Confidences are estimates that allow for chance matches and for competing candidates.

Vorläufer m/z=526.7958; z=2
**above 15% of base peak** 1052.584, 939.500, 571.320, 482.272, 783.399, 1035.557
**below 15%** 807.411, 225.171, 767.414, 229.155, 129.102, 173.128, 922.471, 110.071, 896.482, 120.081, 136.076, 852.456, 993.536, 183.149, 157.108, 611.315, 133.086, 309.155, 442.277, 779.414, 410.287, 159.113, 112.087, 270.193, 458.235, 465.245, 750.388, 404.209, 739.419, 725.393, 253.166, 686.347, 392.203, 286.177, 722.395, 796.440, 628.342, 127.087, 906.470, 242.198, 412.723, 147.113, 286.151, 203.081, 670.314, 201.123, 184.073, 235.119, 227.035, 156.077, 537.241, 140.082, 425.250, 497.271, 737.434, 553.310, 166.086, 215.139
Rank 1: RLPDERGPL (confidence 0.99)
Matched intensity: 59%; Bonds covered: 7 of 8; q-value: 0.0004; From protein: Insulin-like growth factor-binding protein 2 (IGFBP2, P18065); Position in protein: 242-250; Protein's organism: Homo sapiens; Neutral mass: 1051.577 Da; Residues whose order the peaks leave open: P8-L9
Annotated peaks: 1052.584 -> parent, 571.320 -> y5, 482.272 -> b4, 783.399 -> y7, 807.411 -> b7-NH3, 767.414 -> b6, 229.155 -> y2, 896.482 -> y8, 611.315 -> b5, 442.277 -> y4, 112.087 -> Imm-R-NH3, 270.193 -> b2, 465.245 -> b4-NH3, 750.388 -> b6-NH3, 404.209 -> b7-NH3++, 739.419 -> a6, 253.166 -> b2-NH3, 686.347 -> y6, 392.203 -> y7++, 286.177 -> y3, 242.198 -> a2, 412.723 -> b7++, 425.250 -> y4-NH3, 553.310 -> y5-H2O

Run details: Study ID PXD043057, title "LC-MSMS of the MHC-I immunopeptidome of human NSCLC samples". Sampled organism(s): Homo sapiens. Experimental condition: material: lung tumor tissue; clinical group: non-small cell lung carcinoma; extract: MHC class I immunoprecipitation (W6/32), eluted peptides. The workflow contained no protease digestion step. MS instrument: orbitrap.